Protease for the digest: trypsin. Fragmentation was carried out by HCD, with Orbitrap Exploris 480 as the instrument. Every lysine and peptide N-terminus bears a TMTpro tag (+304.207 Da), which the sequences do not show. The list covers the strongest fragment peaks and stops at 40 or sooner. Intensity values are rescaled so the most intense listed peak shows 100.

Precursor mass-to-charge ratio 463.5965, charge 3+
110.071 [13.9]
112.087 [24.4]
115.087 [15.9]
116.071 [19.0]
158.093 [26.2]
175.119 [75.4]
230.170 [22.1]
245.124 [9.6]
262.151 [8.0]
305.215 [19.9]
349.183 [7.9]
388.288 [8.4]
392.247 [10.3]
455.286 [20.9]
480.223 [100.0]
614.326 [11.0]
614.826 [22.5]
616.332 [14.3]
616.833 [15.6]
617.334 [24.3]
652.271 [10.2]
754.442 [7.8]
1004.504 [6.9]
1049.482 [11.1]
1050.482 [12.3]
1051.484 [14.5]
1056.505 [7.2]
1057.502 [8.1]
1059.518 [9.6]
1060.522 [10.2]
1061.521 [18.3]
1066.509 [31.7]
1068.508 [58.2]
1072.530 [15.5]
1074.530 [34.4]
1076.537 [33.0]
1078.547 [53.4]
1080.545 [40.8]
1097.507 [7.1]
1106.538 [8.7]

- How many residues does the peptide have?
  7 residues.

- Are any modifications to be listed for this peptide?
  The answer is no.

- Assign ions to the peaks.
  112.087 imm. R-NH3
158.093 y1-NH3
175.119 y1
245.124 y2-NH3
262.151 y2
305.215 intact tag
349.183 y3
455.286 b3 2+
480.223 y4
652.271 y6

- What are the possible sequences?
  1. KGDMSSR	0.99

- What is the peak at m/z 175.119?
  Identity of m/z 175.119: y1 - the last residue (R), charge 1+.